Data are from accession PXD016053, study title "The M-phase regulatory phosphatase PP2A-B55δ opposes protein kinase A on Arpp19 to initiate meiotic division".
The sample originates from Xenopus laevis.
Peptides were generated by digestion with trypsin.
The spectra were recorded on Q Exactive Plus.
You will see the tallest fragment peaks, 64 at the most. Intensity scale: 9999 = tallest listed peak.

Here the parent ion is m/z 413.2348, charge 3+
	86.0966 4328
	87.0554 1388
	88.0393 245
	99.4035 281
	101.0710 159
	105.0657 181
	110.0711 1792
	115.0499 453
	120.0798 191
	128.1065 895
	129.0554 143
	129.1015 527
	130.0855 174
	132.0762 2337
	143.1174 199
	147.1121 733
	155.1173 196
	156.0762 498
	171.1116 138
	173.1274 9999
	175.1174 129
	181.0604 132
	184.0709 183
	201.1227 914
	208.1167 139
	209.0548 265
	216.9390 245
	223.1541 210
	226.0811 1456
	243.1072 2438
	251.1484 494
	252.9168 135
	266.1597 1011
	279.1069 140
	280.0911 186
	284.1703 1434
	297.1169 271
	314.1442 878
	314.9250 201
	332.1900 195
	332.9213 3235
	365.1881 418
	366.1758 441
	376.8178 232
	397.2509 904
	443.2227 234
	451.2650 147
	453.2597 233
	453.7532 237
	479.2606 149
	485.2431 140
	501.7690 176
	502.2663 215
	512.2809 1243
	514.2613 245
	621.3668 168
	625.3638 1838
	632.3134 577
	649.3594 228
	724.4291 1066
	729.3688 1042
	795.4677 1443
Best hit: SINQAVLDLHK
Confidence: 99%
Alternatives: none
Chemical formula: C54H92N16O17
Monoisotopic mass: 1236.6826 Da
Error: -0.1 ppm
Share of listed intensity explained: 69%
Organism: Xenopus laevis
Neutral mass: 1236.683 Da
Order not fixed by the main ion series: S1-I2, N3-Q4
Peak annotations: 86.0966 (imm L/I); 87.0554 (imm N); 88.0393 (imm D); 101.0710 (imm Q); 110.0711 (imm H); 129.1015 (y1-18); 130.0855 (y1-17); 143.1174 (int(AV-28)); 147.1121 (y1); 171.1116 (int(AV)); 173.1274 (a2); 201.1227 (b2); 223.1541 (int(LH-28)); 243.1072 (int(NQ)); 251.1484 (int(LH)); 266.1597 (y2-18); 284.1703 (y2); 314.1442 (int(NQA)); 366.1758 (int(DLH)); 397.2509 (y3); 443.2227 (b4); 453.2597 (y8-18(2+)); 453.7532 (y8-17(2+)); 479.2606 (int(LDLH)); 512.2809 (y4); 514.2613 (b5); 625.3638 (y5); 724.4291 (y6); 795.4677 (y7)